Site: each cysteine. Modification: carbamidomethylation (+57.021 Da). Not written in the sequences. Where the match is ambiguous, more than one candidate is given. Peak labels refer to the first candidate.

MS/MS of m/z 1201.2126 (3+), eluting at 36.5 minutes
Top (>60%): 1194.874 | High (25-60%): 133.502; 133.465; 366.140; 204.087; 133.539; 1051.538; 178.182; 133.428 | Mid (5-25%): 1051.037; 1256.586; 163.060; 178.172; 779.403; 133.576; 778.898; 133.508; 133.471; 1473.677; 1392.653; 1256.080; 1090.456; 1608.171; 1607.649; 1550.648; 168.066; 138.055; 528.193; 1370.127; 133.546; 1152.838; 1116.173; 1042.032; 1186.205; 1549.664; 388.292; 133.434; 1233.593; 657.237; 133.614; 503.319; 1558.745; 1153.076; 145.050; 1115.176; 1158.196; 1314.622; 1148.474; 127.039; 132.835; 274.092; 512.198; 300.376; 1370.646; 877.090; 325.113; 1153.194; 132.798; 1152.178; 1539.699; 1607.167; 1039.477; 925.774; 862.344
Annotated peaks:
* 388.29 = y3 +LKK
* 503.32 = y4 +D
* 1256.08 = y24^2
* 1539.70 = y29^2
* 1115.18 = y31^3 +HQ
* 862.34 = b7
* 1090.46 = b9 +LD
* 1549.66 = b29^2
* 1607.17 = b30^2 +D
* 1194.87 = p-H2O^3
* 1256.59 = y24^2 iso1
Ranked matches:
  EQHQHSDLDSNQTHSAGTMTSSSSTTNIDDLKK as its M+1 isotope (tentative)

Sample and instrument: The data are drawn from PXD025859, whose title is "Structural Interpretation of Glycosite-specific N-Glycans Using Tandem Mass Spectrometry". Sample details: organism: Mus musculus; material: brain; treatment: hexosaminidase. Enzyme: trypsin. Tandem mass spectra were obtained on Orbitrap Fusion Lumos by means of HCD fragmentation.